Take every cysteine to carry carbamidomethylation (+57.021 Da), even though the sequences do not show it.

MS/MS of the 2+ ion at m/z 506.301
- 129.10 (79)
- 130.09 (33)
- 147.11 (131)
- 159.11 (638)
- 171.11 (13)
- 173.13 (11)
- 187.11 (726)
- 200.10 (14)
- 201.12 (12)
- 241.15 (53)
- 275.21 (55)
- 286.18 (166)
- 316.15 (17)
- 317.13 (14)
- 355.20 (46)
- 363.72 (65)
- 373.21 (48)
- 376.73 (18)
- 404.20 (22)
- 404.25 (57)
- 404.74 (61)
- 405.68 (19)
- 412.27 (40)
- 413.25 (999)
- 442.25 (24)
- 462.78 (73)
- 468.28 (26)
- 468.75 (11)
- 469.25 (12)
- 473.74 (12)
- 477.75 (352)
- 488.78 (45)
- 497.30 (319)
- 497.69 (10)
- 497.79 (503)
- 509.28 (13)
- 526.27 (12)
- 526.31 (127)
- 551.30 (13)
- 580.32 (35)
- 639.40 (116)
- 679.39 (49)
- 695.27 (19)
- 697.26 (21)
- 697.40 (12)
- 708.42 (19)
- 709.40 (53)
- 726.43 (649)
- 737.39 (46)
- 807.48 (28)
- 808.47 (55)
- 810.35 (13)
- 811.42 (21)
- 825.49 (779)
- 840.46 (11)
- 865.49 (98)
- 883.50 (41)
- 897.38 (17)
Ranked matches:
  SVVSINHKK	99%
Modifications: none
Chemical formula: C44H78N14O13
Monoisotopic mass: 1010.5873 Da
Share of listed intensity explained: 87%
Residues the ladder does not order: none
Matched peaks: y7++ at 413.25, y7 at 825.49, b2 at 187.11, y6 at 726.43, a2 at 159.11, p-NH3++ at 497.79, p-H2O++ at 497.30, b3 at 286.18, y1 at 147.11, y4 at 526.31, y5 at 639.40, b8 at 865.49, y1-H2O at 129.10, y8++ at 462.78, y6++ at 363.72, y7-NH3++ at 404.74, y7-H2O++ at 404.25, y2 at 275.21, y7-NH3 at 808.47, y6-NH3 at 709.40, b4 at 373.21, b4-H2O at 355.20, b7 at 737.39, y3 at 412.27, y1-NH3 at 130.09, y7-H2O at 807.48, b5-H2O at 468.28, y6-H2O at 708.42, y4-NH3 at 509.28, internal SI at 201.12, internal SI-CO at 173.13

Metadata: Experimental condition: run type: standard. Frag. method: HCD. The sample consists of synthetic peptides.